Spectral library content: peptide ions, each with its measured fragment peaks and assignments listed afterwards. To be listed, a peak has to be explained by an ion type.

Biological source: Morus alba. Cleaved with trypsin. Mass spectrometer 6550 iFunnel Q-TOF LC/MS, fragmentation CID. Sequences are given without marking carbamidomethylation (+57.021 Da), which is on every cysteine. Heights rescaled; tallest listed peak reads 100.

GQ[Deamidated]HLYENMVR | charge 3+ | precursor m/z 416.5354
84.043	23	imm. E-18
86.096	67	imm. L/I
102.054	35	imm. E
104.050	23	imm. M
136.075	68	imm. Y
175.116	32	y1
203.118	16	y3^2+
219.111	17	b4^2+
274.186	100	y2
324.127	20	b3
365.162	16	b6^2+
405.230	51	y3
410.850	34	parent-17^3+
437.211	32	b4
502.244	29	y4-17
519.272	34	y4
631.286	22	y5-17
729.322	29	b6
843.357	20	b7
Estimated confidence: high, 95%

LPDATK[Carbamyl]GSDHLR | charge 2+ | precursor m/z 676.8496
70.064	79	imm. P
74.060	39	imm. T
326.166	46	b3
397.204	81	b4
469.739	42	y8-18^2+
498.256	45	b5
533.243	44	b10^2+
611.796	59	y11-17^2+
620.306	94	y11^2+
667.310	46	y6-17
668.341	100	parent-17^2+
684.339	65	y6
855.451	38	y7
Estimated confidence: high, 90%